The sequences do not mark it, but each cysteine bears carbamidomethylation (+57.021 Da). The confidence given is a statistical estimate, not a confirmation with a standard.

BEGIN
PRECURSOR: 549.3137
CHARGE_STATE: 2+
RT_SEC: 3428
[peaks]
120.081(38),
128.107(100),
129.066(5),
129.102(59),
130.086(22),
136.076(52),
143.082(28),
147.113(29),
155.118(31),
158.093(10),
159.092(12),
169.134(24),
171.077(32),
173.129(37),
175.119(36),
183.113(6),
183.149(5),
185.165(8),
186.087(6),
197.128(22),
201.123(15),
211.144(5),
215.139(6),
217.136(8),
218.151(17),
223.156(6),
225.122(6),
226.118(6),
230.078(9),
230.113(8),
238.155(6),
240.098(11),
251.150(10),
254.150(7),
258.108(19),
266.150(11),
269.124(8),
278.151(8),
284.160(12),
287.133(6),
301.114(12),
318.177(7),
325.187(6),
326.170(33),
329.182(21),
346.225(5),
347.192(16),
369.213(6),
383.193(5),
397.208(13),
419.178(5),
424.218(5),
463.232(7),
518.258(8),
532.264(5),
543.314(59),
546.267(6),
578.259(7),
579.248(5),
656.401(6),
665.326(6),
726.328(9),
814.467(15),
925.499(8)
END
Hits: {"(ac)-LQGTLPVEAK": 0.90}
Chemical formula: C49H84N12O16
Precursor error: +0.0 ppm
Share of listed intensity explained: 45%
Cleavages seen: 6 of 9
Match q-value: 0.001
Observed mass: 1096.613 Da
Order taken from the database: L1-Q2, G3-T4, P6-V7
Annotation:
* 128.11 = a1
* 129.10 = y1-H2O
* 130.09 = y1-NH3
* 147.11 = y1
* 201.12 = y2-NH3
* 218.15 = y2
* 266.15 = b2-H2O
* 269.12 = int(QGT-H2O)
* 284.16 = b2
* 287.13 = int(QGT)
* 326.17 = int(PVE)
* 329.18 = y3-H2O
* 347.19 = y3
* 369.21 = int(GTLP)
* 397.21 = int(PVEA)
* 424.22 = b4-H2O
* 543.31 = y5
* 656.40 = y6
* 814.47 = y8
* 925.50 = y9-NH3

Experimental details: The peptides come from proteins digested with trypsin. The measurements were made on Q Exactive.